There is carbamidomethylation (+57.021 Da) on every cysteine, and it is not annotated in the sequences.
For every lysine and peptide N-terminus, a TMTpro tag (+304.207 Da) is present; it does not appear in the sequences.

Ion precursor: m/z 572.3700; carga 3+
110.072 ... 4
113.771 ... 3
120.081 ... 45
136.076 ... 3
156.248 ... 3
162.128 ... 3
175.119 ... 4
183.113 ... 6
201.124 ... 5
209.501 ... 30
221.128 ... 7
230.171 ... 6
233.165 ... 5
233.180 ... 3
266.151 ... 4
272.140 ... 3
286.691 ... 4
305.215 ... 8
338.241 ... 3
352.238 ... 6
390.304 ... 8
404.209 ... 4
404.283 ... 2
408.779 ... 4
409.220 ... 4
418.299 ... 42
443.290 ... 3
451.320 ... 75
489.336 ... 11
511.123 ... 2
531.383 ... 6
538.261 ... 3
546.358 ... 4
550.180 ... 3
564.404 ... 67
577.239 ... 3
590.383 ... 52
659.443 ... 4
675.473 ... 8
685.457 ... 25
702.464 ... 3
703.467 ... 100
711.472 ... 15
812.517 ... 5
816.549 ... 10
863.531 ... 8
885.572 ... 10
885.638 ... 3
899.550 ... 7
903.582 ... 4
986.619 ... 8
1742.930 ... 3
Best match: IATLISTFLK
Match confidence: very strong
Elemental formula: C69[13C]14H141N13[15N]4O20
Monoisotopic mass: 1714.0890 Da
Precursor mass error: -0.5 ppm
Bond coverage: 9 of 9
Observed mass: 1714.088 Da
Residues the ladder does not order: none
Ions assigned: 120.081 (F immonium), 183.113 (int(IS-H2O)), 201.124 (int(IS)), 305.215 (tag ion), 390.304 (a1), 418.299 (b1), 451.320 (y1), 489.336 (b2), 564.404 (y2), 590.383 (b3), 675.473 (a4), 685.457 (b4-H2O), 703.467 (b4), 711.472 (y3), 812.517 (y4), 816.549 (b5), 885.572 (b6-H2O), 899.550 (y5), 903.582 (b6), 986.619 (b7-H2O)

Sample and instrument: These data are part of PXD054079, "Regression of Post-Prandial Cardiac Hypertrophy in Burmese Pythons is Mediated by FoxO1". Species: Python bivittatus. Sample details: material: heart ventricle tissue; mixed: pooled feeding timepoints (TMT multiplex). Proteolysis: trypsin. Mass spectrometer: Q Exactive HF-X. Processing: isotope clusters collapsed and converted to charge 1; other peaks left as measured.